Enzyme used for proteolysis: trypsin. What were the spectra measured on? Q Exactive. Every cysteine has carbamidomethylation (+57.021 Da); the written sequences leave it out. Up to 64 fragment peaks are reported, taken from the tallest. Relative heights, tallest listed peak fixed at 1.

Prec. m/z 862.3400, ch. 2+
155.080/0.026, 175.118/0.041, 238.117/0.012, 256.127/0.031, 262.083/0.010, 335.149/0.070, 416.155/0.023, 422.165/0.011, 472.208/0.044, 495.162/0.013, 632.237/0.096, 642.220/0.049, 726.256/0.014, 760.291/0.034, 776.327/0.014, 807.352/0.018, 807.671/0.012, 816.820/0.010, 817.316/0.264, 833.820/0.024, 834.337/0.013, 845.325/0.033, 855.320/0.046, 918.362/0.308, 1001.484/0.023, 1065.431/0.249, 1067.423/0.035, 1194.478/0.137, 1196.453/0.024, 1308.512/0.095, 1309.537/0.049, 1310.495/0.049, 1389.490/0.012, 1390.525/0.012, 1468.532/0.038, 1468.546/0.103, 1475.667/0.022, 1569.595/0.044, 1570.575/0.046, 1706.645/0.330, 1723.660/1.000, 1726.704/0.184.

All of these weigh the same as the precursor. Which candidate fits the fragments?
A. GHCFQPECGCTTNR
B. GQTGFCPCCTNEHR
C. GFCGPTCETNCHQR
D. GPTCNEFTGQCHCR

(D)
Matched ions (b and y): 2 for A, 2 for B, 3 for C and 16 for D.

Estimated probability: 0.99
Labelled peaks: b2 = 155.08 | y1 = 175.12 | b3-H2O = 238.12 | b3 = 256.13 | int. TC = 262.08 | y2 = 335.15 | b4 = 416.16 | y3 = 472.21 | y4 = 632.24 | b6-NH3 = 642.22 | y11-NH3++ = 726.26 | y5 = 760.29 | y6 = 817.32 | y13++ = 833.82 | y7 = 918.36 | y8 = 1065.43 | y9 = 1194.48 | y10 = 1308.51 | y11 = 1468.55 | y12 = 1569.60 | precursor = 1723.66